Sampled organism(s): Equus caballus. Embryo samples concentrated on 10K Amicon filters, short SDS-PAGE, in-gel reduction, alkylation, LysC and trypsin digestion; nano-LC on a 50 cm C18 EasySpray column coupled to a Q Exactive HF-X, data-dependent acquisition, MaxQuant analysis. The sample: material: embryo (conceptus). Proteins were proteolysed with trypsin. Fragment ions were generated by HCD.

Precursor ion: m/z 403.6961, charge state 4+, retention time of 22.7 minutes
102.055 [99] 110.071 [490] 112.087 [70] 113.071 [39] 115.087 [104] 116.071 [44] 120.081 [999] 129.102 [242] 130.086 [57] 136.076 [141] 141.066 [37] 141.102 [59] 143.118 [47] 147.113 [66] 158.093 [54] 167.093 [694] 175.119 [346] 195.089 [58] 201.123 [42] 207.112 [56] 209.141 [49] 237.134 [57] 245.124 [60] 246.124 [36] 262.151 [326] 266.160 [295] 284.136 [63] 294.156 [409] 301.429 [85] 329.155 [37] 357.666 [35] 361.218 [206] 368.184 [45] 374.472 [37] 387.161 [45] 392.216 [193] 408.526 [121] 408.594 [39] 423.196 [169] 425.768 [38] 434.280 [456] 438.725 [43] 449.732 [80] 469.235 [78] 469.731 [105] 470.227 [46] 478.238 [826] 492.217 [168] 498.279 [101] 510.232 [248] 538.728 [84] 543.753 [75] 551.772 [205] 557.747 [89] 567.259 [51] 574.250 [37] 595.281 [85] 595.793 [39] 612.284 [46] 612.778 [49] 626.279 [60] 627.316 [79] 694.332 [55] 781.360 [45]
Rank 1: H[Carbamidomethyl]VESFGDREHVSR (60%) / [Carbamidomethyl]-HVESFGDREHVSR (25%) / HVE[Carbamidomethyl]SFGDREHVSR (5%)
Peak labels, taking the likeliest candidate:
102.055: imm. E
110.071: imm. H
112.087: imm. R-NH3
120.081: imm. F
158.093: y1-NH3
167.093: a1
175.119: y1
209.141: HV-CO internal
237.134: HV internal
245.124: y2-NH3
262.151: y2
266.160: a2
294.156: b2
329.155: b5 2+
357.666: b6 2+
361.218: y3
368.184: y9 3+
392.216: y6 2+
423.196: b3
449.732: y7 2+
469.235: y8-H2O 2+
469.731: y8-NH3 2+
478.238: y8 2+
492.217: b4-H2O
498.279: y4
510.232: b4
551.772: y9 2+
557.747: b9 2+
595.281: y10 2+
626.279: b10 2+
627.316: y5